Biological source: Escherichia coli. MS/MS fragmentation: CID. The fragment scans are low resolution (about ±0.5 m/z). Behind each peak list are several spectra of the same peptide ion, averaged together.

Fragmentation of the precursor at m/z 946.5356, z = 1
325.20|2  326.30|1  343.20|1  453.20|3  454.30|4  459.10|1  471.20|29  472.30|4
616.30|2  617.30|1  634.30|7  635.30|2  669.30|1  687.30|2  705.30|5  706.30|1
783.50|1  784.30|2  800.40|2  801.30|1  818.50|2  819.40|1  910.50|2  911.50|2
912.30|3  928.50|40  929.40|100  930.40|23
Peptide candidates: {"QLAYPINK": "99%"}
Mods: none
Formula: C44H71N11O12
Monoisotopic mass: 945.5284 Da
Order not shown by the fragments: P5-K8
Fragment matches: {"y(4)": 471.20, "y(4) M+1": 472.30, "y(5)": 634.30, "y(5) M+1": 635.30, "y(6)": 705.30, "y(6) M+1": 706.30, "y(7)": 818.50, "y(7) M+1": 819.40, "parent-H2O": 928.50, "parent-NH3": 929.40}